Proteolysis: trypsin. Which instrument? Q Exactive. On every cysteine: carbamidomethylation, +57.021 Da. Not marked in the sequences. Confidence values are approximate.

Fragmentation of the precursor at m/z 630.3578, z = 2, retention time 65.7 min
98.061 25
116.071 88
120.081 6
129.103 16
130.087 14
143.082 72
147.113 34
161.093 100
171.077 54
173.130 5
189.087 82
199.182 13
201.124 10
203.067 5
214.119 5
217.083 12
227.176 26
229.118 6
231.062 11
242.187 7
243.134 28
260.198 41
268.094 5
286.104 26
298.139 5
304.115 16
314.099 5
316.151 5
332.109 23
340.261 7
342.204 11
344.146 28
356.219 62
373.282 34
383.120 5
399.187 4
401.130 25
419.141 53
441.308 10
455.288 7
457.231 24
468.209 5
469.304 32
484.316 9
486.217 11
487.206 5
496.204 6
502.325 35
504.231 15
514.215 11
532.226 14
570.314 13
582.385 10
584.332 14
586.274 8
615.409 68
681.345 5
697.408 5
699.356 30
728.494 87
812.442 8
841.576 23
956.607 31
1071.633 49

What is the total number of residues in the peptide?
Residues: 11.

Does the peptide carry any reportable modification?
None to report.

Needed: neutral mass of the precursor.
1258.701 Da, calculated as (m/z − 1.00728) × 2.

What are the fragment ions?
{"147.113": "y1+ +K", "260.198": "y2+ +L", "373.282": "y3+ +I", "502.325": "y4+ +E", "615.409": "y5+ +L", "728.494": "y6+ +I", "841.576": "y7+ +I", "956.607": "y8+ +D", "1071.633": "y9+ +D", "189.087": "b2+ +ST", "304.115": "b3+ +D", "419.141": "b4+ +D", "532.226": "b5+ +I", "129.103": "y1-H2O+", "130.087": "y1-NH3+", "242.187": "y2-H2O+", "484.316": "y4-H2O+", "171.077": "b2-H2O+", "286.104": "b3-H2O+", "401.130": "b4-H2O+", "514.215": "b5-H2O+", "161.093": "a2+", "504.231": "a5+", "199.182": "II-CO internal", "201.124": "DI-CO internal", "203.067": "DD-CO internal", "217.083": "TD internal", "227.176": "II internal", "229.118": "DI internal", "231.062": "DD internal", "243.134": "LE internal", "314.099": "TDD-H2O internal", "332.109": "TDD internal", "340.261": "IIL internal", "342.204": "DII internal", "344.146": "DDI internal", "356.219": "ILE internal", "455.288": "DIIL internal", "457.231": "DDII internal", "469.304": "IILE internal"}

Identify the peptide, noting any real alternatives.
  STDDIILEILK (0.99)

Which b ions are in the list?
b2, b3, b4 and b5.